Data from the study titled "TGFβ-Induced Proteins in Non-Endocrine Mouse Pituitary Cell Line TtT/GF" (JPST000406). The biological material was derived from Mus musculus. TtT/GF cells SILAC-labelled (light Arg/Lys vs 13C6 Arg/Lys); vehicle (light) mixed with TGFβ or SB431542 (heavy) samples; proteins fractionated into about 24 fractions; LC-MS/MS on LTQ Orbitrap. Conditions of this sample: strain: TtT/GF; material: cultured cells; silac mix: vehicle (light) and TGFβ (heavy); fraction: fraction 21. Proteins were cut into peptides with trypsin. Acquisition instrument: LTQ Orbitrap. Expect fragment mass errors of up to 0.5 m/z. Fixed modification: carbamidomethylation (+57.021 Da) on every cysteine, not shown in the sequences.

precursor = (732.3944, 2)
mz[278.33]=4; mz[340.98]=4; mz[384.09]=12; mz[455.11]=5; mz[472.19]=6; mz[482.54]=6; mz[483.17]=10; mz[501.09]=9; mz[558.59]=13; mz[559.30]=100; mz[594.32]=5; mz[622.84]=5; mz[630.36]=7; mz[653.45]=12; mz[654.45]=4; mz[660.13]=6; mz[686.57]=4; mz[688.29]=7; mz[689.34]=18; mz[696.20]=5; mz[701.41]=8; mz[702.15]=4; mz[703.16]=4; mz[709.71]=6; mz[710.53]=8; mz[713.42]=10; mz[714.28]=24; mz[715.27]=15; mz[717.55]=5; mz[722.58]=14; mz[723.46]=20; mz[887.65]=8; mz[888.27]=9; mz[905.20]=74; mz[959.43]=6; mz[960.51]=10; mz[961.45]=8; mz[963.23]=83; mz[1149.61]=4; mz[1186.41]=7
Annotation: 278.33 y2 | 559.30 y5 | 630.36 y6 | 594.32 y11^2 | 905.20 b8 | 1186.41 b11 | 888.27 b8-NH3 | 723.46 precursor-H2O^2
Leading candidate: LYVAQQMAPPSPR[Label:13C(6)]
ID confidence: 45%
Not ruled out: none of these - 55%